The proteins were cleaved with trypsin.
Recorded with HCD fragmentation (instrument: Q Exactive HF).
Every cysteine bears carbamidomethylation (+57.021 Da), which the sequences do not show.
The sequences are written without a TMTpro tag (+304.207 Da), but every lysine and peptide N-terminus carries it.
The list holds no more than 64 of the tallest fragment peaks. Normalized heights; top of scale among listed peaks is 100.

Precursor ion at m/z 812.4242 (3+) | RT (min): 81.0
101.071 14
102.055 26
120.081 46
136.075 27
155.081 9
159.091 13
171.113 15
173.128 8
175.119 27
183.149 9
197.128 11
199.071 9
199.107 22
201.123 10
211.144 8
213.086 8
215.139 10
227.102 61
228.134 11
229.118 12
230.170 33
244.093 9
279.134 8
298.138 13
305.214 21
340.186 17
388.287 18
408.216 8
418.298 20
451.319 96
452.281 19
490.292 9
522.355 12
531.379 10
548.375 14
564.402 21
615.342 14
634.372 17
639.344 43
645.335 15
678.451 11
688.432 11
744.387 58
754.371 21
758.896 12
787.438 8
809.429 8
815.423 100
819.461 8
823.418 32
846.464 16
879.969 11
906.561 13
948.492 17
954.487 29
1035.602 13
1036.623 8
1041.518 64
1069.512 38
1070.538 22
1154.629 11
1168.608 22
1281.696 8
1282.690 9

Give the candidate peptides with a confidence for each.
FYEAPEILVDSIDYTSLR, probability 0.99

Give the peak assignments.
immonium E 102.055
immonium F 120.081
immonium Y 136.075
y1 175.119
internal-EAP 298.138
intact tag 305.214
internal-PEI 340.186
b1 452.281
b2 615.342
y5 639.344
b3 744.387
y6 754.371
b4 815.423
y8 954.487
b6 1041.518
y9 1069.512